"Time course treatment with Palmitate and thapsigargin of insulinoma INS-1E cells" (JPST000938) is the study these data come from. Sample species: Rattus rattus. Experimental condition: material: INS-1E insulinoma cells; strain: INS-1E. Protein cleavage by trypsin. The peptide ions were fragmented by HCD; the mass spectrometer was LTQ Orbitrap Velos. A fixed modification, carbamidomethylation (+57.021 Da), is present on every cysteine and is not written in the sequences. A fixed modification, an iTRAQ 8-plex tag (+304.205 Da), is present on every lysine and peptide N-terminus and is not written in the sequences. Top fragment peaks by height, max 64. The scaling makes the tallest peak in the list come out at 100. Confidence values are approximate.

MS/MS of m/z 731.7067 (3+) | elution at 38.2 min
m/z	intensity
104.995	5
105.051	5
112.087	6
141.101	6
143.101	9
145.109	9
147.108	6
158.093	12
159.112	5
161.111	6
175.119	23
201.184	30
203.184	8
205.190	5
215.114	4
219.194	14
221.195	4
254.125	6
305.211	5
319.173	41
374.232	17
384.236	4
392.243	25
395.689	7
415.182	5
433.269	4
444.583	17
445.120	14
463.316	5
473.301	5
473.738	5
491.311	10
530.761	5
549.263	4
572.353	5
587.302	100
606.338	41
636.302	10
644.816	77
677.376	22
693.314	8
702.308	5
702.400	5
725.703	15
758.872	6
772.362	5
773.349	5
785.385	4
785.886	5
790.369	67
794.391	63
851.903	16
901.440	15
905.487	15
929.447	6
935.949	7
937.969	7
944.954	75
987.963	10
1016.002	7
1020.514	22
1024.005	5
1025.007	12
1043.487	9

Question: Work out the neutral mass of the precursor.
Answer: 2192.098 Da, which is the difference m/z − 1.00728 multiplied by 3.

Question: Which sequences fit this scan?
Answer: SVDALDDINRPGSTESGR
P(correct): 99%
Not ruled out: none in contention

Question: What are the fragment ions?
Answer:
ion	m/z
y_1	175.119
y_3	319.173
y_5	549.263
y_7	693.314
y_8	790.369
y_8^2+	395.689
y_9^2+	473.738
y_10^2+	530.761
y_11^2+	587.302
y_12^2+	644.816
y_14^2+	758.872
y_15^2+	794.391
y_16^2+	851.903
y_17^2+	901.440
b_1	392.243
b_2	491.311
b_3	606.338
b_4	677.376
b_6	905.487
b_7	1020.514
b_15^2+	937.969
y_1-17	158.093
y_2-17	215.114
y_8-18	772.362
y_8-17	773.349
y_9-17	929.447
y_10-17	1043.487
y_15-18^2+	785.385
b_2-18	473.301
a_2	463.316
p-18^3+	725.703
internal INR	384.236
internal DALD	415.182
imm(R-17)	112.087
intact tag	305.211
y_15-18^2+ isotope	785.886